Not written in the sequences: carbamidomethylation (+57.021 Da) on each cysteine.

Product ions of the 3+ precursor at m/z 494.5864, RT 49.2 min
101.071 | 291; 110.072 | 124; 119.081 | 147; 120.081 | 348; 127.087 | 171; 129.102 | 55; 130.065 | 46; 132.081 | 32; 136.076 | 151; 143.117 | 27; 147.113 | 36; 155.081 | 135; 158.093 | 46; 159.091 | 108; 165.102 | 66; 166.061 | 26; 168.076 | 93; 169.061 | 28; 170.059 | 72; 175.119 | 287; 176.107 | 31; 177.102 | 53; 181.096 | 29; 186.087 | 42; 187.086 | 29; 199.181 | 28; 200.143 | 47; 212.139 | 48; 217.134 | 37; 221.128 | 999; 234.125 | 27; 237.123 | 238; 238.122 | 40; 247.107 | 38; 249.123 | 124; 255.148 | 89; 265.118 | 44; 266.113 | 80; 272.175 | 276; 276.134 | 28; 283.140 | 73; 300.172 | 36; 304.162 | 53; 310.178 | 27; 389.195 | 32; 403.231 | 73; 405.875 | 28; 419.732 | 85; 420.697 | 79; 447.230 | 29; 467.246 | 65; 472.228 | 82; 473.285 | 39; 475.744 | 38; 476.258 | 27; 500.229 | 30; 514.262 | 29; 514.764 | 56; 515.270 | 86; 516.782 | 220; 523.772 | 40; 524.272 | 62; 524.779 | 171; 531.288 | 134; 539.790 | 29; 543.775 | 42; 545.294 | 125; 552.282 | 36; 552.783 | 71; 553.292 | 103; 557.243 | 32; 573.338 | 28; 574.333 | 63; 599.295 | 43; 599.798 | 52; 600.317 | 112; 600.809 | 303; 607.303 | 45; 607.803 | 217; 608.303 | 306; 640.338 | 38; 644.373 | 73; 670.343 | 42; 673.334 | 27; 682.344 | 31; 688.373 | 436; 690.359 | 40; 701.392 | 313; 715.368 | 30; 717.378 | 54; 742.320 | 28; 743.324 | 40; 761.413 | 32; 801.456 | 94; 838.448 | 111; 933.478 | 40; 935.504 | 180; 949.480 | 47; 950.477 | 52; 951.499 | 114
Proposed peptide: TFQGPP(+15.99)HGIQVER (moderate); else TFQGP(+15.99)PHGIQVER (very low)
Localization is not certain.
Protein: Ribulose bisphosphate carboxylase large chain (rbcL, P06292) | Residues: 147-159 | Species: Marchantia polymorpha | Measured neutral mass: 1480.737 Da
Peak assignments, taking the likeliest candidate: 101.071 (imm(Q)), 110.072 (imm(H)), 120.081 (imm(F)), 158.093 (y1-NH3), 175.119 (y1), 221.128 (a2), 249.123 (b2), 283.140 (internal-QGP), 304.162 (y2), 403.231 (y3), 419.732 (y7++), 467.246 (y8-H2O++), 476.258 (y8++), 514.262 (y4-NH3), 524.779 (y9++), 531.288 (y4), 553.292 (y10++), 644.373 (y5), 682.344 (y12-NH3++), 701.392 (y6), 838.448 (y7), 933.478 (y8-H2O), 951.499 (y8)

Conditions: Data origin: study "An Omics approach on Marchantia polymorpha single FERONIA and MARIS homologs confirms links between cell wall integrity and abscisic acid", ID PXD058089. Species of origin: Marchantia polymorpha. Sample details: run type: fraction series; material: thallus with rhizoids; pooled conditions: Tak-1, Tak-2, Mpfer-1, Mpmri-1; extract: strong cation exchange fractionation; fraction: SCX fraction 8. Protease for the digest: trypsin. Mass spectrometer Q Exactive Plus, fragmentation HCD.